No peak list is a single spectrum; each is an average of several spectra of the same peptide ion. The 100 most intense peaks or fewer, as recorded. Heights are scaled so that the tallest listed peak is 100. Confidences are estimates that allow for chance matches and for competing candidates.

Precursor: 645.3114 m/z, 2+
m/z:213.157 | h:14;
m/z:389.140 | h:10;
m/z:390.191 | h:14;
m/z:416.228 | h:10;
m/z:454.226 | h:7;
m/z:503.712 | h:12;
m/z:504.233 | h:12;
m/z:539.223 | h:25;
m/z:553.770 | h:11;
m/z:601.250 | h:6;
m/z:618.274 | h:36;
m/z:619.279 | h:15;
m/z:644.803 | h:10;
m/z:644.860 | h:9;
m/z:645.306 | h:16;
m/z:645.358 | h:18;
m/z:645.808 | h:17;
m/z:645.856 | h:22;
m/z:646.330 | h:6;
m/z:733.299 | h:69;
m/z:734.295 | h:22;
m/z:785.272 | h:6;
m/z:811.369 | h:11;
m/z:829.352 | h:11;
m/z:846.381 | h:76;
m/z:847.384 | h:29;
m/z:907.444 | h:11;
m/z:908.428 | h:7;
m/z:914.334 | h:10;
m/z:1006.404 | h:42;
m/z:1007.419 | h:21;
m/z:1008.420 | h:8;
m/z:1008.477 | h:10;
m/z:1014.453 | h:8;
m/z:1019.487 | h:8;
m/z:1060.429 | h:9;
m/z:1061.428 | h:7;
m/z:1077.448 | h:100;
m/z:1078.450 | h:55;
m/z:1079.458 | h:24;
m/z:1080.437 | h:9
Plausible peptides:
1. LVAC(+57.02)LDNNNEK (0.99)
Modified residues: carbamidomethylation on C4
Formula: C52H88N16O20S
Share of listed intensity explained: 80%
Bonds covered: 8 of 10
Residues the ladder does not order: L1-V2, E10-K11
Fragment matches: y3 +NEK 390.191 | y4 +N 504.233 | y5 +N 618.274 | y6 +D 733.299 | y7 +L 846.381 | y8 +C(+57.02) 1006.404 | y8(2+) 503.712 | y9 +A 1077.448 | y9(2+) 539.223 | b2 +LV 213.157 | b9 1014.453 | y5-NH3 601.250 | y7-NH3 829.352 | y9-NH3 1060.429 | precursor(2+) 645.306 | int. C(+57.02)LD 389.140 | y5 iso1 619.279 | precursor(2+) iso1 645.808 | y6 iso1 734.295 | y7 iso1 847.384 | y8 iso1 1007.419 | y8 iso2 1008.420 | y9-NH3 iso1 1061.428 | y9 iso1 1078.450 | y9 iso2 1079.458

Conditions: Sample source (organism): Zea mays. Fragmentation | CID.